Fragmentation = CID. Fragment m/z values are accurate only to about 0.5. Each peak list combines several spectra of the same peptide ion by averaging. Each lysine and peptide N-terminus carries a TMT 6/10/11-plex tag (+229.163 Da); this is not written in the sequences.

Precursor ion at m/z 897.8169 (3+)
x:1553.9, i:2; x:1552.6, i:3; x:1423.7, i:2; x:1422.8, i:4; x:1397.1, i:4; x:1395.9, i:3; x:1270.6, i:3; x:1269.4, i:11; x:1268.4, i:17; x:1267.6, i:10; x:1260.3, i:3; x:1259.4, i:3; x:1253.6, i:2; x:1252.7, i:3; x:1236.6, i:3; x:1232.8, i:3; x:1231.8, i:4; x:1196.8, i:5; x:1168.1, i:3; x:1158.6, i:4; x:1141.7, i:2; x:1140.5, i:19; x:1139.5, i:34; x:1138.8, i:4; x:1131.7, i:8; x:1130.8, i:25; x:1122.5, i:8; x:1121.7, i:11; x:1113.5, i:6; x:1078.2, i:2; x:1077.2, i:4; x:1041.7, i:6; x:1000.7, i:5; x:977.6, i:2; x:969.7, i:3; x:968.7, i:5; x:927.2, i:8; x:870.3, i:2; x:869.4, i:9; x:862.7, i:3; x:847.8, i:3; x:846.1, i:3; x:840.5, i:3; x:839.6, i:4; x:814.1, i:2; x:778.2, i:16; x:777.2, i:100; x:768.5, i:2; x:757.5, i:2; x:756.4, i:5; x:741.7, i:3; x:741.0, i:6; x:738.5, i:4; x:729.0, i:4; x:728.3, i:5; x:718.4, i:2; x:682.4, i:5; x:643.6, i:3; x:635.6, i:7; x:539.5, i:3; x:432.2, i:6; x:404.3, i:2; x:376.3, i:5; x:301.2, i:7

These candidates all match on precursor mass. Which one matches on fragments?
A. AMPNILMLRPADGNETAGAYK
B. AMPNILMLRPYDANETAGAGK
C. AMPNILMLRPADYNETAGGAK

It is A, AMPNILMLRPADGNETAGAYK.

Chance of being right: 99%
Marked peaks: 376.3 [y1 +K], 839.6 [y6], 1139.5 [y9 +GNE], 1422.8 [y12 +PAD], 1130.8 [y19²⁺], 301.2 [b1 +A], 432.2 [b2 +M], 756.4 [b5 +PNI], 869.4 [b6 +L], 1000.7 [b7 +M], 1113.5 [b8 +L], 777.2 [b12²⁺], 862.7 [b14²⁺ +GN], 927.2 [b15²⁺ +E], 977.6 [b16²⁺ +T], 1041.7 [b18²⁺ +AG], 1077.2 [b19²⁺ +A], 1158.6 [b20²⁺ +Y], 1252.7 [b9-NH3], 404.3 [a2], 1121.7 [y19-H2O²⁺ or y9-H2O], 757.5 [b5 13C], 870.3 [b6 13C], 1140.5 [y9 13C], 1253.6 [b9-NH3 13C], 1423.7 [y12 13C]